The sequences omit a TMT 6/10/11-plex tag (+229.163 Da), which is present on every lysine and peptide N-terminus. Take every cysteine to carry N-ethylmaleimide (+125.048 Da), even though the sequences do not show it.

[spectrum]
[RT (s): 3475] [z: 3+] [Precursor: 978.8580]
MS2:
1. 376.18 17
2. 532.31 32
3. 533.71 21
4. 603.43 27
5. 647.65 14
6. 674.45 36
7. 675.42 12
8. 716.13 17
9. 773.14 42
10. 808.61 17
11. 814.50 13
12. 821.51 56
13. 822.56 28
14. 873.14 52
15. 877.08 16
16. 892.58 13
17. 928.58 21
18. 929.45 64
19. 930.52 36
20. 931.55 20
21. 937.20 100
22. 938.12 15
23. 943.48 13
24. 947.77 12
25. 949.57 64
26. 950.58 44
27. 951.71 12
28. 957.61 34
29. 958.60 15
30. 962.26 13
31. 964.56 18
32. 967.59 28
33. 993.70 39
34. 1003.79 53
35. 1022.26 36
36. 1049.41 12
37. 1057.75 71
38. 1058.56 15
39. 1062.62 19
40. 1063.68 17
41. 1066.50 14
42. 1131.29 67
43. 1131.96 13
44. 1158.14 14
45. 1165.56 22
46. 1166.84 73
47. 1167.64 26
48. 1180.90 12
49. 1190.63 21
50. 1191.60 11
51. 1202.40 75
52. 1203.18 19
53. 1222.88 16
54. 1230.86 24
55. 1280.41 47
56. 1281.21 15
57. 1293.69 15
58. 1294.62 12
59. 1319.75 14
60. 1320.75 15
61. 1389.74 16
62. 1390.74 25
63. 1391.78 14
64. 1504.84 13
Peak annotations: 376.18 is y1; 532.31 is y3; 603.43 is y4; 674.45 is y5; 821.51 is y6; 892.58 is y7; 949.57 is y8; 1062.62 is y9; 1190.63 is y10; 1319.75 is y11; 1390.74 is y12; 1504.84 is y13; 1003.79 is y17^2; 814.50 is b5; 929.45 is b6; 1066.50 is b7; 1165.56 is b8; 1293.69 is b9; 716.13 is b10^2; 773.14 is b11^2; 808.61 is b12^2; 873.14 is b13^2; 937.20 is b14^2; 993.70 is b15^2; 1022.26 is b16^2; 1057.75 is b17^2; 1131.29 is b18^2; 1166.84 is b19^2; 1202.40 is b20^2; 1230.86 is b21^2; 1280.41 is b22^2; 675.42 is y5+i; 822.56 is y6+i; 930.52 is b6+i; 950.58 is y8+i; 1191.60 is y10+i; 1294.62 is b9+i; 1391.78 is y12+i
Likeliest peptide: NEVLEDHVQHNAEQLGAFAAGVK
Certainty: confident, 99%
Modified residues: only the fixed ones
Chemical formula: C123[13C]8H206N34[15N]2O40
Calculated monoisotopic mass: 2933.5401 Da
Error: +4.1 ppm
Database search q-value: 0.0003
Taxon: Mus musculus

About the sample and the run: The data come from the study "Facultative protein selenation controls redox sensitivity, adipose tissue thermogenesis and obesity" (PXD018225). Biological source: Mus musculus. Protease: trypsin. These are CID spectra acquired on LTQ Orbitrap Velos. The fragment scans are low resolution (about ±0.5 m/z).